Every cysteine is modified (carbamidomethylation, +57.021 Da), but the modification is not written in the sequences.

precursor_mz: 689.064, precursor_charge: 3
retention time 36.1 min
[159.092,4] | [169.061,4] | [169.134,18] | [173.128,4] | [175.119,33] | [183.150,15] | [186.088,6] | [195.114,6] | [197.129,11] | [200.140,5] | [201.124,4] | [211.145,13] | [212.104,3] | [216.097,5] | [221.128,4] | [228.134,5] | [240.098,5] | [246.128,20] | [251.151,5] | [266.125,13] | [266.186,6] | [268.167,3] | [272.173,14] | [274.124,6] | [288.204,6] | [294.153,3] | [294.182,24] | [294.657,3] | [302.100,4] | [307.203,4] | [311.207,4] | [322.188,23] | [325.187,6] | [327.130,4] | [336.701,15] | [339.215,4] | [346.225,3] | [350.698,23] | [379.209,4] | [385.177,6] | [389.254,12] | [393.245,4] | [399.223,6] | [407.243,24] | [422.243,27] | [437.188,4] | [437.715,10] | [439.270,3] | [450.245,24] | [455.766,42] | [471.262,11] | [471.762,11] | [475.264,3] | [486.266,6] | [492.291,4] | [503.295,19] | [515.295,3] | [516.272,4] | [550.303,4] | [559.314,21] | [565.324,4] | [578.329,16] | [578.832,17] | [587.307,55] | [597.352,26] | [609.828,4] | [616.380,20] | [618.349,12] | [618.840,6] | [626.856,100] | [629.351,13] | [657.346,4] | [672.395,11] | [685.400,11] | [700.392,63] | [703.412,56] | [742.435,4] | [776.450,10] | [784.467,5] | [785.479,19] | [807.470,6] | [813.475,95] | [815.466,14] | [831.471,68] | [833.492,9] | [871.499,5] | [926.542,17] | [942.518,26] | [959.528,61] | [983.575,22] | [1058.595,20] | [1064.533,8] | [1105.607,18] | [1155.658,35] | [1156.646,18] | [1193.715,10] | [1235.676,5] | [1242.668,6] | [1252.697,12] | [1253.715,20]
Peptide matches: {"AIHQHLLPPVQQSLNTLR": 0.99}
Modifications: none
Formula: C92H153N29O25
Calculated mass: 2064.1592 Da
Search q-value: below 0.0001
Protein match: Prominin-1 (Prom1, O54990)
Position in protein: 681-698
Protein's organism: Mus musculus
Residues whose order the peaks leave open: A1-H3
Marked peaks: y1 +R = 175.119 | y2 +L = 288.204 | y3 +T = 389.254 | y4 +N = 503.295 | y5 +L = 616.380 | y6 +S = 703.412 | y7 +Q = 831.471 | y8 +Q = 959.528 | y9 +V = 1058.595 | y10 +P = 1155.658 | y10(2+) = 578.329 | y11 +P = 1252.697 | y11(2+) = 626.856 | b3 +AIH = 322.188 | b4 +Q = 450.245 | b5 +H = 587.307 | b5(2+) = 294.153 | b6 +L = 700.392 | b6(2+) = 350.698 | b7 +L = 813.475 | b7(2+) = 407.243 | b8(2+) +P = 455.766 | y4-NH3 = 486.266 | y6-H2O = 685.400 | y8-H2O(2+) = 471.262 | y11-NH3 = 1235.676 | a5 = 559.314 | a6 = 672.395 | a7 = 785.479 | internal PV-CO = 169.134 | internal SL-CO = 173.128 | internal LP-CO = 183.150 | internal PP = 195.114 | internal PV = 197.129 | internal VQ-CO = 200.140 | internal SL = 201.124 | internal LP = 211.145 | internal QS = 216.097 | internal VQ = 228.134 | internal IH = 251.151 | internal HQ = 266.125 | internal PPV = 294.182 | internal PVQ = 325.187 | internal IHQ = 379.209 | internal PPVQ = 422.243 | internal QHLL = 492.291 | internal IHQH = 516.272 | internal PPVQQ = 550.303 | y8-H2O(2+) isotope = 471.762 | y10(2+) isotope = 578.832

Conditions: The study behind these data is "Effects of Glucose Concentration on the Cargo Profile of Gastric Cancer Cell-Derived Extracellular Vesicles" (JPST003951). Species: Mus musculus. Recorded for this sample: strain: GAN-KP gastric cancer cells; material: extracellular vesicles from conditioned medium. The protein sample was treated with trypsin for digestion. These spectra were measured on Q Exactive.